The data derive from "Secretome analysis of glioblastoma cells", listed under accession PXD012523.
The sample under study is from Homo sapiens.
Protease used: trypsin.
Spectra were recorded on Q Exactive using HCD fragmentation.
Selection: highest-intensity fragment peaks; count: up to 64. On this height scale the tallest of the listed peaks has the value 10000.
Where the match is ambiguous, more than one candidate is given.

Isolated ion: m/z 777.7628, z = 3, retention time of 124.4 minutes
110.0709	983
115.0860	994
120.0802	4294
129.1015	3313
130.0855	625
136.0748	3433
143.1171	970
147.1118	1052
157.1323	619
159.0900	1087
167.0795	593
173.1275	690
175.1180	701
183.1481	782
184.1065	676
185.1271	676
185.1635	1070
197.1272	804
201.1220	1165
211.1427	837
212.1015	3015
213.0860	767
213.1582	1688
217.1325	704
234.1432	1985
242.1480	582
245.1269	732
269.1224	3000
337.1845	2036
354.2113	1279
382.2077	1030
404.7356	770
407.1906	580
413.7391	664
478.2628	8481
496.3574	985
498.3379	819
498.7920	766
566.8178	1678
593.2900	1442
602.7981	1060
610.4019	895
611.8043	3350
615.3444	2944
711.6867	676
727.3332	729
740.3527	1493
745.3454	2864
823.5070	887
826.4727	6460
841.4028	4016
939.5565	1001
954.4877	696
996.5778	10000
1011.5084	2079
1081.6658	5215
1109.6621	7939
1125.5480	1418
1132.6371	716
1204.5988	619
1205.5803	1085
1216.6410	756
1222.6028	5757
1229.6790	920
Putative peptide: RILINTDIGLPNGLTFDPFSK (firm, 99%)
Mods: none | Elemental formula: C107H171N27O31 | Calculated monoisotopic mass: 2330.2634 Da | Precursor mass error: +1.3 ppm | Share of listed intensity explained: 73% | Backbone bonds with an ion: 15 of 20 | Taxon: Homo sapiens
Labelled peaks: [(120.0802, "imm. F"), (129.1015, "y1-H2O"), (130.0855, "y1-NH3"), (147.1118, "y1"), (183.1481, "int. LP-CO"), (184.1065, "int. PN-CO"), (211.1427, "int. LP"), (212.1015, "int. PN"), (213.0860, "int. DP"), (217.1325, "int. PF-CO"), (234.1432, "y2"), (245.1269, "int. PF"), (269.1224, "int. PNG"), (382.2077, "int. GLPN"), (404.7356, "b7-H2O²⁺"), (413.7391, "b7²⁺"), (478.2628, "y4"), (496.3574, "b4"), (498.7920, "b9²⁺"), (593.2900, "y5"), (602.7981, "y11-H2O²⁺"), (610.4019, "b5"), (611.8043, "y11²⁺"), (740.3527, "y6"), (826.4727, "b7"), (841.4028, "y7"), (939.5565, "b8"), (954.4877, "y8"), (996.5778, "b9"), (1011.5084, "y9"), (1081.6658, "a10"), (1109.6621, "b10"), (1125.5480, "y10"), (1204.5988, "y11-H2O"), (1205.5803, "y11-NH3"), (1222.6028, "y11")]